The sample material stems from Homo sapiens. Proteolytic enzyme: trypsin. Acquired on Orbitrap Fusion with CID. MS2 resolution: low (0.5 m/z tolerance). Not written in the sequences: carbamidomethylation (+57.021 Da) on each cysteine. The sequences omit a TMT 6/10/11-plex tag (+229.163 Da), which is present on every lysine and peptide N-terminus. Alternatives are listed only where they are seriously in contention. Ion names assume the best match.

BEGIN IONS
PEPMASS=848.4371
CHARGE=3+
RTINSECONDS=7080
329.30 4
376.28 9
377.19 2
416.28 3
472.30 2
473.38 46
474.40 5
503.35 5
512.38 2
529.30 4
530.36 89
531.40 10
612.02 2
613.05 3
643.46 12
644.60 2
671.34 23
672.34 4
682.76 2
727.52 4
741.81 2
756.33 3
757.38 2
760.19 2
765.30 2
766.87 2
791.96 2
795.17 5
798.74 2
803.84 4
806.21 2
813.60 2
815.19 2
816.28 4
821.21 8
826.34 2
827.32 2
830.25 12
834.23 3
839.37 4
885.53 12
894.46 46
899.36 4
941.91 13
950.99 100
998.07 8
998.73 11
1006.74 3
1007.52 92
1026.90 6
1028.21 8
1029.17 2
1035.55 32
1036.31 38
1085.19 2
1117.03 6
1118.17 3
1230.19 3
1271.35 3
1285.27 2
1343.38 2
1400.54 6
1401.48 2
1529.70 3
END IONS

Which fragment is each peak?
{"y(1) +K": 376.28, "y(2) +P": 473.38, "y(3) +G": 530.36, "y(4) +L": 643.46, "y(6) +EL": 885.53, "b(1) +V": 329.30, "b(2) +S": 416.28, "b(3) +S": 503.35, "b(5) +PA": 671.34, "b(7) +PM": 899.36, "b(12)": 1400.54, "b(13) +E": 1529.70, "b(13)²⁺": 765.30, "b(14)²⁺ +E": 830.25, "b(15)²⁺ +E": 894.46, "b(16)²⁺ +L": 950.99, "b(17)²⁺ +L": 1007.52, "b(18)²⁺ +G": 1036.31, "y(3)-H2O": 512.38, "b(16)-H2O²⁺": 941.91, "b(17)-H2O²⁺": 998.73, "y(1) iso1": 377.19, "y(2) iso1": 474.40, "y(3) iso1": 531.40, "y(4) iso1": 644.60, "b(5) iso1": 672.34, "b(12) iso1": 1401.48}

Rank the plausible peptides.
VSSPAPMEGGEEEEELLGPK
Estimated probability: 0.99
Competing matches: none

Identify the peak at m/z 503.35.
That peak, m/z 503.35, is b(3): the first 3 residues (VSS), charge 1+.

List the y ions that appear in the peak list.
y1, y2, y3, y4 and y6.